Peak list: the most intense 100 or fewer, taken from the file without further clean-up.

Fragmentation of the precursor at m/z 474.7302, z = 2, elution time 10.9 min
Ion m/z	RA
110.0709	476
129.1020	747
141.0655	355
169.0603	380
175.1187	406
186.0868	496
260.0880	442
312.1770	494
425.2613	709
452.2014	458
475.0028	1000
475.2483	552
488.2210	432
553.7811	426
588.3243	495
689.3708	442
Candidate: SGDTYLHR
ID confidence: 99%
Chemical formula: C40H61N13O14
Theoretical neutral mass: 947.4461 Da
Explained intensity: 42%
Bond coverage: 5 of 7
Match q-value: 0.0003
From protein: ATP-dependent RNA helicase SrmB (srmB, P21507)
Position in protein: 328-335
Species: Escherichia coli
Annotated peaks:
175.1187 → y1 +R
312.1770 → y2 +H
425.2613 → y3 +L
588.3243 → y4 +Y
689.3708 → y5 +T
260.0880 → b3 +SGD
110.0709 → imm. H

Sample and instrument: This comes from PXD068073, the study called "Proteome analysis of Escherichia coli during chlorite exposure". The sample was obtained from Escherichia coli. Peptides were produced with trypsin as the protease. Tandem mass spectra were obtained on Orbitrap Astral.